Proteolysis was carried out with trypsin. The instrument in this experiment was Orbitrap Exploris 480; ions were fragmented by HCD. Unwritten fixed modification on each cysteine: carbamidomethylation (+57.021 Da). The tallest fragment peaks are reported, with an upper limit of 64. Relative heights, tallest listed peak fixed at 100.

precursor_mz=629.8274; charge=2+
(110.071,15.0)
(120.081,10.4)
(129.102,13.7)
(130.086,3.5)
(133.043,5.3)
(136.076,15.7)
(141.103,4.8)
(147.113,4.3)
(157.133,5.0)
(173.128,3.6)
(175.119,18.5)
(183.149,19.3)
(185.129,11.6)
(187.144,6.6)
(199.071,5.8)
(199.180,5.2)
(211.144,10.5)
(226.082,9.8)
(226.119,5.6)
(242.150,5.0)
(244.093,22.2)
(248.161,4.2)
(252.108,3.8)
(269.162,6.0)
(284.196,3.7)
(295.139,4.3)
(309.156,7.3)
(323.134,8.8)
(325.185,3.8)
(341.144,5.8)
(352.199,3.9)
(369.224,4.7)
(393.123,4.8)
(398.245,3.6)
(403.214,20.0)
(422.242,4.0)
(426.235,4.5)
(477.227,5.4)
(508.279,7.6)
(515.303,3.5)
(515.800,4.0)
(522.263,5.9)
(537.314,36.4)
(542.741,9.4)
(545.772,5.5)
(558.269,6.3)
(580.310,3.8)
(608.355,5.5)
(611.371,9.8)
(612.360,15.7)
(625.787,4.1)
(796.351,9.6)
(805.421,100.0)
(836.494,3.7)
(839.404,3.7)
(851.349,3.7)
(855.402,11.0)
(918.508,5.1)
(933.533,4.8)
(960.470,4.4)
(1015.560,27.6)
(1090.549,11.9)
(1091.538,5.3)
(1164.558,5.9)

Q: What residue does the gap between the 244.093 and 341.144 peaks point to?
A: The gap amounts to 97.051; the matching residue is proline (P) at residue mass 97.053.

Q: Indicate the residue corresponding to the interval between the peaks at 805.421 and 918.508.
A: The gap amounts to 113.087; the matching residue is leucine or isoleucine (L/I) at residue mass 113.084.

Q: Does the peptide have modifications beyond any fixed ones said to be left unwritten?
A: None to report.

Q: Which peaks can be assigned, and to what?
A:
136.08,immonium Y
175.12,y1
226.08,b2-H2O
244.09,b2
323.13,b3-H2O
325.19,int(NPL)
341.14,b3
403.21,y6^2
422.24,int(NPLP)
508.28,y8^2
580.31,y4
805.42,y6
918.51,y7
1015.56,y8

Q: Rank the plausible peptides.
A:
1) ENPLPQYLER (prob. 0.98)
Probably co-isolated: ATFHTPEAPPNLAPAPPR, charge 3, m/z 628.67; its peaks: y3 369.22, y5 537.31, b5 558.27, y6 608.36, b8 855.40